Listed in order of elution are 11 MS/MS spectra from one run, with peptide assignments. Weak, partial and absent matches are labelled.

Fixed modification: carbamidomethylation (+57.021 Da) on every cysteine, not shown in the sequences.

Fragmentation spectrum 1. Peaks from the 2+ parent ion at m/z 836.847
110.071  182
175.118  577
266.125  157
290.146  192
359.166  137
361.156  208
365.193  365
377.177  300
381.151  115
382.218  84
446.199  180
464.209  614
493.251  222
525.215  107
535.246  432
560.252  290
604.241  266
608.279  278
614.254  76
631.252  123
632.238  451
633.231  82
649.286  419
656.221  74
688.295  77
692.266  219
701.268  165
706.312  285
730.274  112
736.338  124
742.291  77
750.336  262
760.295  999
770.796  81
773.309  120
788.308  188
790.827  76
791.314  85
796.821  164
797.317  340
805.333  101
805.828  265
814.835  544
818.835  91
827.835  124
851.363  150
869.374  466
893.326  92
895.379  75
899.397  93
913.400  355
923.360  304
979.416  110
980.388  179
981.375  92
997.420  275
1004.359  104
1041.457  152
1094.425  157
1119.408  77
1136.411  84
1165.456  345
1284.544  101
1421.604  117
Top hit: VQHQDQYTNASSDR plus an aluminium ion in place of three protons (+23.958 Da), site not determined, 90%
Protein's organism: Prevotella intermedia
Neutral mass: 1671.679 Da
Annotated peaks: 175.118 y1, 290.146 y2, 377.177 y3, 464.209 y4, 535.246 y5, 649.286 y6, 750.336 y7, 913.400 y8, 1041.457 y9, 365.193 b3, 493.251 b4, 632.238 b5, 760.295 b6, 923.360 b7, 359.166 y3-H2O, 446.199 y4-H2O, 742.291 b6-H2O, 604.241 a5, 827.835 precursor-H2O++, 266.125 QH internal, 110.071 H immonium

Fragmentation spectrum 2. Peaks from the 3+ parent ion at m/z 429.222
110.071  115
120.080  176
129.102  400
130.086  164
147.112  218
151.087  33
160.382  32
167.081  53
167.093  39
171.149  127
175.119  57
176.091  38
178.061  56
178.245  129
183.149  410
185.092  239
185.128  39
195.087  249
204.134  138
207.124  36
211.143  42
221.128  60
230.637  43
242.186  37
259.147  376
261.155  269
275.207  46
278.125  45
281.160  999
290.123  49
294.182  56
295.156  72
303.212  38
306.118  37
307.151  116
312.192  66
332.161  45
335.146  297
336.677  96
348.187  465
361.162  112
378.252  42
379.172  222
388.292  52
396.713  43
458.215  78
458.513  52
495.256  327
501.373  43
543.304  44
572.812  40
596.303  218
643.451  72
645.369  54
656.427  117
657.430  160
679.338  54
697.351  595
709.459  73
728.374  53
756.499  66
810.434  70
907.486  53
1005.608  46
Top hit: T[-18.0106]TGHPITTFSGGK, 45% / TT[-18.0106]GHPITTFSGGK, 45%
The fragments leave the site open.
Neutral mass: 1284.644 Da
Annotated peaks (top candidate): 147.112 y1, 204.134 y2, 261.155 y3, 348.187 y4, 495.256 y5, 596.303 y6, 697.351 y7, 810.434 y8, 907.486 y9, 185.092 b2, 379.172 b4, 295.156 b6++, 129.102 y1-H2O, 130.086 y1-NH3, 679.338 y7-H2O, 396.713 y8-H2O++, 167.081 b2-H2O, 361.162 b4-H2O, 458.215 b5-H2O, 336.677 b7-H2O++, 167.093 GH-CO internal, 183.149 PI-CO internal, 195.087 GH internal, 211.143 PI internal, 294.182 PIT-H2O internal, 312.192 PIT internal, 110.071 H immonium, 120.080 F immonium

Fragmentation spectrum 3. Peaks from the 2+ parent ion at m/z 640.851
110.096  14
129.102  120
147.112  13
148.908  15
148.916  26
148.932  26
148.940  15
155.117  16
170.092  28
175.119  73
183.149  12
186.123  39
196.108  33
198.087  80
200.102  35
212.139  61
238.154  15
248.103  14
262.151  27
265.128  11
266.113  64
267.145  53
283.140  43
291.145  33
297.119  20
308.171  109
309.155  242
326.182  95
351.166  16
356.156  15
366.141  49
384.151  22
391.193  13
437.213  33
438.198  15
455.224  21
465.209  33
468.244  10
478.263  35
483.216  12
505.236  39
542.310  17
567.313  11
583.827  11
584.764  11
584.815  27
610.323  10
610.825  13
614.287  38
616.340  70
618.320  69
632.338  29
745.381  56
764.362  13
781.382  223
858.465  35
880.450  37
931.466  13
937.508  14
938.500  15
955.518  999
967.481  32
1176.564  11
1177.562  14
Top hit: [+26.0157]-NGKPIEGAVVDR, 65%
Neutral mass: 1279.687 Da
Annotated peaks: 175.119 y1, 616.340 y6, 745.381 y7, 858.465 y8, 955.518 y9, 478.263 y9++, 542.310 y10++, 198.087 b2, 326.182 b3, 937.508 y9-H2O, 938.500 y9-NH3, 308.171 b3-H2O, 309.155 b3-NH3, 170.092 a2, 632.338 precursor-NH3++, 186.123 GK internal, 468.244 PIEGA internal, 567.313 PIEGAV internal

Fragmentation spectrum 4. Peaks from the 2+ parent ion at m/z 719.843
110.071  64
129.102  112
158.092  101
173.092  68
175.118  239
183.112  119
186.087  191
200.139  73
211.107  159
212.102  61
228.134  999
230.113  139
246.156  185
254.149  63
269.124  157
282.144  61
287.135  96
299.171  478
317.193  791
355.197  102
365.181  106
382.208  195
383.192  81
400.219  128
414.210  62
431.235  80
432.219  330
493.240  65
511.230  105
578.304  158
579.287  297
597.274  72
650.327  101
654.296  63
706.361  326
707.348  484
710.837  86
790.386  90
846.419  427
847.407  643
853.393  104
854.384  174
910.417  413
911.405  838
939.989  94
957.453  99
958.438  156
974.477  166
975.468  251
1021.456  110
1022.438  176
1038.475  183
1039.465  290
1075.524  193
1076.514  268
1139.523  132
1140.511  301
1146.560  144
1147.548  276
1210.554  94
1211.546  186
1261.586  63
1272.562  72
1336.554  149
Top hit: INATQGM[+15.9949]GAFN[+0.9840]AAR, 95%
Chemical formula: C59H95N19O21S
Neutral mass: 1437.671 Da
Annotated peaks: 175.118 y1, 246.156 y2, 317.193 y3, 432.219 y4, 579.287 y5, 650.327 y6, 707.348 y7, 854.384 y8, 911.405 y9, 1039.465 y10, 1140.511 y11, 1211.546 y12, 228.134 b2, 299.171 b3, 400.219 b4, 158.092 y1-NH3, 414.210 y4-H2O, 790.386 y8-CH4SO, 847.407 y9-CH4SO, 975.468 y10-CH4SO, 1022.438 y10-NH3, 1076.514 y11-CH4SO, 1147.548 y12-CH4SO, 597.274 y12-H2O++, 1261.586 y13-CH4SO, 654.296 y13-H2O++, 211.107 b2-NH3, 282.144 b3-NH3, 382.208 b4-H2O, 383.192 b4-NH3, 200.139 a2, 710.837 precursor-H2O++, 173.092 AT internal, 186.087 NA internal, 212.102 TQ-H2O internal, 230.113 TQ internal, 269.124 NAT-H2O internal, 287.135 NAT internal

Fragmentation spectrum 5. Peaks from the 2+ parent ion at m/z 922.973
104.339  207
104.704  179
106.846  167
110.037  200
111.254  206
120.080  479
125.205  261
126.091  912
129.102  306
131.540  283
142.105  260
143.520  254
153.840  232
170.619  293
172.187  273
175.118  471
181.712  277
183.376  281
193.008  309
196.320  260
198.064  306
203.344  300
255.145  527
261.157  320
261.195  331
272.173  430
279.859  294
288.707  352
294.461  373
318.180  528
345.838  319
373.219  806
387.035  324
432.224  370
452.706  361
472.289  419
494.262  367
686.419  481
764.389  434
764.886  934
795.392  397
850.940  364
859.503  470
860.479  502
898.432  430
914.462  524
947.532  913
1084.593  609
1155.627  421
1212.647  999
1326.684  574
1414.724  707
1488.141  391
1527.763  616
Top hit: [+42.0106]-FKNSNGAHNFTIVTPR, 50% / FK[+42.0106]NSNGAHNFTIVTPR, 35%
The fragments leave the site open.
Neutral mass: 1843.931 Da
Annotated peaks (top candidate): 175.118 y1, 272.173 y2, 373.219 y3, 472.289 y4, 686.419 y6, 947.532 y8, 1084.593 y9, 1155.627 y10, 1212.647 y11, 1326.684 y12, 1527.763 y14, 764.389 y14++, 318.180 b2, 432.224 b3, 255.145 y2-NH3, 914.462 precursor-NH3++, 120.080 F immonium

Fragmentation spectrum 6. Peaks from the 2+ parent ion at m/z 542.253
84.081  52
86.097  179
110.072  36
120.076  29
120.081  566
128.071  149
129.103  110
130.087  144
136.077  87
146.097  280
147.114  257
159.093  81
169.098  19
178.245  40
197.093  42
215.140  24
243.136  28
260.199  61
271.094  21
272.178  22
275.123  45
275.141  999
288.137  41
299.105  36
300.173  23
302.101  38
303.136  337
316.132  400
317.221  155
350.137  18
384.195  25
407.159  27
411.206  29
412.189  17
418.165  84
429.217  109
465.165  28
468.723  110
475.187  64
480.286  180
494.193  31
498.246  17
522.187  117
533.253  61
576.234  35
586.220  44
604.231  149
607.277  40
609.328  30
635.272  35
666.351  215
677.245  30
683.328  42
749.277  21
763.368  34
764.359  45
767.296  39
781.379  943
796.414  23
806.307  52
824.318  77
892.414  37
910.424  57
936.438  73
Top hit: [+26.0157]-FEDGEYGIK, 80%
Neutral mass: 1082.491 Da
Annotated peaks: 147.114 y1, 260.199 y2, 317.221 y3, 480.286 y4, 609.328 y5, 666.351 y6, 781.379 y7, 910.424 y8, 303.136 b2, 418.165 b3, 475.187 b4, 604.231 b5, 767.296 b6, 824.318 b7, 129.103 y1-H2O, 130.087 y1-NH3, 763.368 y7-H2O, 764.359 y7-NH3, 892.414 y8-H2O, 586.220 b5-H2O, 749.277 b6-H2O, 806.307 b7-H2O, 146.097 a1, 275.141 a2, 576.234 a5, 533.253 precursor-H2O++, 302.101 EDG internal, 350.137 GEY internal, 407.159 GEYG internal, 465.165 DGEY internal, 84.081 K-NH3 immonium, 86.097 L/I immonium, 120.081 F immonium, 136.077 Y immonium

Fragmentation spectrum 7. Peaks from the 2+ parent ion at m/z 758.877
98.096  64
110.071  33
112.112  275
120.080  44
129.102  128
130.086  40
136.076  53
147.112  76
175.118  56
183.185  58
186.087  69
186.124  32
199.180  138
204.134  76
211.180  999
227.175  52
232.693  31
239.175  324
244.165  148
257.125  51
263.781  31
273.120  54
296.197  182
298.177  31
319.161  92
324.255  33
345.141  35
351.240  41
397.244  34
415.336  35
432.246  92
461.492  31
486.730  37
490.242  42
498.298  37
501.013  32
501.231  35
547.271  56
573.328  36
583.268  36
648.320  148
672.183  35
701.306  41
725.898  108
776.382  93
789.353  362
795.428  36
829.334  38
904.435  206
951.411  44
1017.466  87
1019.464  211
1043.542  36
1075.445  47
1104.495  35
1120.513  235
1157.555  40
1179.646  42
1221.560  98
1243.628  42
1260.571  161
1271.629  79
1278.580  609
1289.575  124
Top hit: [+26.0157]-VLGTTDGAQTDLDGK, 75%
Neutral mass: 1515.739 Da
Annotated peaks: 147.112 y1, 204.134 y2, 319.161 y3, 432.246 y4, 547.271 y5, 648.320 y6, 776.382 y7, 904.435 y9, 1019.464 y10, 1120.513 y11, 1221.560 y12, 1278.580 y13, 239.175 b2, 296.197 b3, 397.244 b4, 129.102 y1-H2O, 130.086 y1-NH3, 186.124 y2-H2O, 501.231 y10-H2O++, 1260.571 y13-H2O, 98.096 a1, 211.180 a2, 257.125 GAQ internal, 345.141 QTD internal

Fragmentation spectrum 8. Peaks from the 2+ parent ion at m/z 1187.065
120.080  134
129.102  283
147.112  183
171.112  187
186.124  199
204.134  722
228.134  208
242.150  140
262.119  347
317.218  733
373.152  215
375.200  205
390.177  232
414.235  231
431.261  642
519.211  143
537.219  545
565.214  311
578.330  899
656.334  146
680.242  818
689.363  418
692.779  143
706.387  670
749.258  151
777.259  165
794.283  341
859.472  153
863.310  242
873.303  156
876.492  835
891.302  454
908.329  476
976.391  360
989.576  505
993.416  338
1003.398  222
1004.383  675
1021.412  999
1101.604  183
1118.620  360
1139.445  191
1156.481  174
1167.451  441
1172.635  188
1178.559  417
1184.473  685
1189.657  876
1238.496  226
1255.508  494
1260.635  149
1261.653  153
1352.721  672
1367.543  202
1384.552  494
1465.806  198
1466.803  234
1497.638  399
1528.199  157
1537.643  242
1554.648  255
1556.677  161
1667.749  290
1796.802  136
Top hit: GWD[-18.0106]SHDNNLYAELGLQFNLGK, 40% / GWDSHD[-18.0106]NNLYAELGLQFNLGK, 25% / GWDS[-18.0106]HDNNLYAELGLQFNLGK, 20%
The fragments leave the site open.
Neutral mass: 2372.115 Da
Annotated peaks (top candidate): 147.112 y1, 204.134 y2, 317.218 y3, 431.261 y4, 578.330 y5, 706.387 y6, 876.492 y8, 989.576 y9, 1118.620 y10, 1189.657 y11, 1352.721 y12, 1465.806 y13, 565.214 b5, 680.242 b6, 794.283 b7, 908.329 b8, 1021.412 b9, 1184.473 b10, 1255.508 b11, 1384.552 b12, 692.779 b12++, 1497.638 b13, 1554.648 b14, 1667.749 b15, 129.102 y1-H2O, 186.124 y2-H2O, 414.235 y4-NH3, 689.363 y6-NH3, 859.472 y8-NH3, 1172.635 y11-NH3, 777.259 b7-NH3, 891.302 b8-NH3, 1003.398 b9-H2O, 1004.383 b9-NH3, 1167.451 b10-NH3, 1537.643 b14-NH3, 537.219 a5, 993.416 a9, 1156.481 a10, 1178.559 precursor-NH3++, 171.112 LG internal, 228.134 NL internal, 242.150 LQ internal, 262.119 FN internal, 375.200 FNL internal, 390.177 QFN internal, 120.080 F immonium, 1466.803 y13 iso1

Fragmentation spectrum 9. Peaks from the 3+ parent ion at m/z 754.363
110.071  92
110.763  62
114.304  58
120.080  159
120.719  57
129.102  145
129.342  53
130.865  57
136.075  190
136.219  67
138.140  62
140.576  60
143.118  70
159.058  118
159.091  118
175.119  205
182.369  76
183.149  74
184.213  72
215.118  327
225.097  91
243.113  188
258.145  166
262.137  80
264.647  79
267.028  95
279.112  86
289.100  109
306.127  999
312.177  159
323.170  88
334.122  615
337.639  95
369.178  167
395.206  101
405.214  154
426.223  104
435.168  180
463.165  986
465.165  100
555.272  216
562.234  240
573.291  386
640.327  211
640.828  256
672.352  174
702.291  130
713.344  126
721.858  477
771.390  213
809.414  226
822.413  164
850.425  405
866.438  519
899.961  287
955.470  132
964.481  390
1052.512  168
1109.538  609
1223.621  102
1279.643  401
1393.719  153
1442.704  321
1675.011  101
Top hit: [+26.0157]-CFEVSAVYGLGWGHVFNHR, 90%
Neutral mass: 2260.067 Da
Annotated peaks: 175.119 y1, 312.177 y2, 426.223 y3, 573.291 y4, 672.352 y5, 809.414 y6, 405.214 y6++, 866.438 y7, 1052.512 y8, 1109.538 y9, 555.272 y9++, 1279.643 y11, 640.327 y11++, 1442.704 y12, 721.858 y12++, 771.390 y13++, 850.425 y15++, 899.961 y16++, 964.481 y17++, 334.122 b2, 463.165 b3, 562.234 b4, 713.344 y12-NH3++, 955.470 y17-H2O++, 702.291 b6-H2O, 159.058 a1, 306.127 a2, 435.168 a3, 258.145 VSA internal, 110.071 H immonium, 120.080 F immonium, 136.075 Y immonium, 159.091 W immonium, 640.828 y11++ iso1

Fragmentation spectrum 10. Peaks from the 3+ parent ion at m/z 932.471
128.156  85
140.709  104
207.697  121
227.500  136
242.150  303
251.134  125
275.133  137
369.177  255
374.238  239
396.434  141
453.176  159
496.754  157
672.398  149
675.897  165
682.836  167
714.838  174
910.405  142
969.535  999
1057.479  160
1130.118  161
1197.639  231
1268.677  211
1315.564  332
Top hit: LQMN[+0.9840]GHDIFGGSGIVADLPAEAVQNIK, 80%
Neutral mass: 2794.391 Da
Annotated peaks: 374.238 y3, 672.398 y6, 969.535 y9, 1197.639 y11, 1268.677 y12, 242.150 b2, 910.405 b8, 1057.479 b9, 1315.564 b13, 714.838 b14++, 369.177 PAEA internal

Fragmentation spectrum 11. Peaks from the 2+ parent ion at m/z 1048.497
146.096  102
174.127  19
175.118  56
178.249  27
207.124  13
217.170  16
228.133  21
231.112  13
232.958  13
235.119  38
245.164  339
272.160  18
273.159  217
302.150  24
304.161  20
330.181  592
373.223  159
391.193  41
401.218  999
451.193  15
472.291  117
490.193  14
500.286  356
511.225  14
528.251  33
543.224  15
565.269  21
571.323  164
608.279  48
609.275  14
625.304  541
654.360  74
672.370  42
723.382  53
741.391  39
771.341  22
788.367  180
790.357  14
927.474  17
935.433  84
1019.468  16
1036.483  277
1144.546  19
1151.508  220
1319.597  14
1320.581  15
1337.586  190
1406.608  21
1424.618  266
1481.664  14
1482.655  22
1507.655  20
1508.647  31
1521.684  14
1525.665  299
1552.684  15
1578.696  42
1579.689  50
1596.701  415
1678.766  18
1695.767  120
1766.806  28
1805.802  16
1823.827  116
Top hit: [+26.0157]-VFGAVATSWDTFYPHSER, 90%
Neutral mass: 2094.979 Da
Annotated peaks: 175.118 y1, 304.161 y2, 391.193 y3, 528.251 y4, 625.304 y5, 788.367 y6, 935.433 y7, 1036.483 y8, 1151.508 y9, 1337.586 y10, 1424.618 y11, 1525.665 y12, 1596.701 y13, 1695.767 y14, 1766.806 y15, 1823.827 y16, 273.159 b2, 330.181 b3, 401.218 b4, 500.286 b5, 571.323 b6, 672.370 b7, 511.225 y4-NH3, 608.279 y5-NH3, 771.341 y6-NH3, 1406.608 y11-H2O, 1507.655 y12-H2O, 1508.647 y12-NH3, 1578.696 y13-H2O, 1579.689 y13-NH3, 654.360 b7-H2O, 741.391 b8-H2O, 927.474 b9-H2O, 245.164 a2, 373.223 a4, 472.291 a5, 207.124 PH-CO internal, 228.133 GAV internal, 235.119 PH internal, 272.160 VAT internal, 451.193 PHSE internal, 490.193 TSWD internal

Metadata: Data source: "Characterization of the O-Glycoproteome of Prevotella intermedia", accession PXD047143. Organism: Prevotella intermedia ATCC 25611 = DSM 20706. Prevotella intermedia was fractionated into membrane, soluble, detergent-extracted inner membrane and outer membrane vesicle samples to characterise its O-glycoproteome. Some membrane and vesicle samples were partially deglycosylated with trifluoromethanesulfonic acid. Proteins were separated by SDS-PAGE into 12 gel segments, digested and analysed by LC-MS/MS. Recorded for this sample: strain: ATCC 25611. Proteolysis: trypsin. Source instrument: Orbitrap Fusion Lumos.